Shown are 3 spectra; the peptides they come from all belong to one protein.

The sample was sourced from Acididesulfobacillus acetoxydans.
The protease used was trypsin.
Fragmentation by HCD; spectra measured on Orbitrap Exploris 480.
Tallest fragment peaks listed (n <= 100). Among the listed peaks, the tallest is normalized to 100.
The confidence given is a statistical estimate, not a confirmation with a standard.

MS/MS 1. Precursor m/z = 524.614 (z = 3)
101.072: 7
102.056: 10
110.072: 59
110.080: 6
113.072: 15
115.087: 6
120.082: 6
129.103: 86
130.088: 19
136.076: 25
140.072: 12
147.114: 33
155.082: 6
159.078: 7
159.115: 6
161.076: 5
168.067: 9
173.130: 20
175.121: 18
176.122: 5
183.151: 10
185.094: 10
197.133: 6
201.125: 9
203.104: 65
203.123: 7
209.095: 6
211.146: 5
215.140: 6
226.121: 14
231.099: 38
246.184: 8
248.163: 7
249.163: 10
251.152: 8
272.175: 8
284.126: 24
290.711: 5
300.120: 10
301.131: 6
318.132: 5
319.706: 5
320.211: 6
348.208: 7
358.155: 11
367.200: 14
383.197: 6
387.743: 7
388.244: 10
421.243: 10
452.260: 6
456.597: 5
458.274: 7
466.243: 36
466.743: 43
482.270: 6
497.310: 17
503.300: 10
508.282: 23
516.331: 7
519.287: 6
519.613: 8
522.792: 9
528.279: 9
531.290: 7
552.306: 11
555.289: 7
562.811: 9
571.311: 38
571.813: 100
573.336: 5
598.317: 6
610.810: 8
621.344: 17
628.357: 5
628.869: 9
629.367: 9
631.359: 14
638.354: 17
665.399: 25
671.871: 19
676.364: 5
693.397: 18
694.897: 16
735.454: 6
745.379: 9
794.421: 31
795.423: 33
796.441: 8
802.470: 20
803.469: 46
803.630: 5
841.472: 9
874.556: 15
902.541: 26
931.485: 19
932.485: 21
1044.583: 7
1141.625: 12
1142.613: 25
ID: TESIPLHYQLTNR [confident]
Fragment annotation: 203.104 [a2+], 110.072 [immonium H], 571.311 [y9++], 231.099 [b2+], 466.243 [y7++], 794.421 [y6+], 136.076 [immonium Y], 932.485 [y7+ isotope], 931.485 [y7+], 175.121 [y1+], 631.359 [y5+], 1141.625 [y9+], 300.120 [b3-H2O+], 503.300 [y4+], 102.056 [immonium E], 528.279 [b5+], 562.811 [y9-NH3++], 522.792 [y8++], 348.208 [int PLH], 101.072 [immonium Q], 1044.583 [y8+], 318.132 [b3+], 176.122 [y1+ isotope]

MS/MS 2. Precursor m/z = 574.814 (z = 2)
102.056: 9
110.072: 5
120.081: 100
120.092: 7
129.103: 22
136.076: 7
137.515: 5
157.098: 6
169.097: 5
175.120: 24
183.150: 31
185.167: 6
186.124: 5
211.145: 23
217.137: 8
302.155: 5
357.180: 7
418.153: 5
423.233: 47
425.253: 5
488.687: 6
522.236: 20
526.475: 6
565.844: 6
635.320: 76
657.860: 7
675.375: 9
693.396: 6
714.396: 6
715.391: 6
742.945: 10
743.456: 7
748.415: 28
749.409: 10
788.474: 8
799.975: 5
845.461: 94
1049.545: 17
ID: VGFPILTMDR [confident]
Fragment annotation: 120.081 [immonium F], 845.461 [y7+], 635.320 [y5+], 423.233 [y7++], 183.150 [int PI-CO], 748.415 [y6+], 175.120 [y1+], 211.145 [int PI], 129.103 [a2+], 522.236 [y4+], 1049.545 [y9+], 157.098 [b2+]

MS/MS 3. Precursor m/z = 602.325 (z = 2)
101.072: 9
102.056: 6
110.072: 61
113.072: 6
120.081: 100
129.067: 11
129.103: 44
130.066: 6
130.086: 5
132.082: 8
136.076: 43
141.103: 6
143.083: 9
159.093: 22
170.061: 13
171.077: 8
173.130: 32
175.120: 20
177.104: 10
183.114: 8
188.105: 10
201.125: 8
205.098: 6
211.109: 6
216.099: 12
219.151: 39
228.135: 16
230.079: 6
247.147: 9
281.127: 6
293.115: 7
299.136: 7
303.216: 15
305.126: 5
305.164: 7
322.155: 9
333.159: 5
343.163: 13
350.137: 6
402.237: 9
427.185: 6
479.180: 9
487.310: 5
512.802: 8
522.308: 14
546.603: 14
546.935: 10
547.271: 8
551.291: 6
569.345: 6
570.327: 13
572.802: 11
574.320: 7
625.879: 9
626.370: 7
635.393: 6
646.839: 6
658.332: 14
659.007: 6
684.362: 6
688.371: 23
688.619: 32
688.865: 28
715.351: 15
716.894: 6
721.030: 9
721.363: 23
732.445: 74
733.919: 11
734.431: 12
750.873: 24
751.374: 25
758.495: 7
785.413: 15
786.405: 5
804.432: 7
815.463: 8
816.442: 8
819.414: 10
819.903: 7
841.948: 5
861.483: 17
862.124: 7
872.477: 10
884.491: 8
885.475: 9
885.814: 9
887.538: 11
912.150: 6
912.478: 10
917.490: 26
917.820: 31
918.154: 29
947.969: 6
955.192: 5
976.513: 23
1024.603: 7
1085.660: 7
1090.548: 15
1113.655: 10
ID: LNDEPIAYLR [confident]
Fragment annotation: 732.445 [y6+], 136.076 [immonium Y], 976.513 [y8+], 175.120 [y1+], 861.483 [y7+], 228.135 [b2+], 1090.548 [y9+], 522.308 [y4+], 343.163 [b3+], 102.056 [immonium E], 635.393 [y5+], 211.109 [b2-NH3+]

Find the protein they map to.
GntR bacterial regulatory protein HTH signature (DEACI_0056, A0A8S0X771).

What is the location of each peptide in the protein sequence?
TESIPLHYQLTNR (5-17), LNDEPIAYLR (139-148), VGFPILTMDR (205-214).

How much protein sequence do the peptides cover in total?
The sequence coverage is 33 of 255 residues, equal to 13%.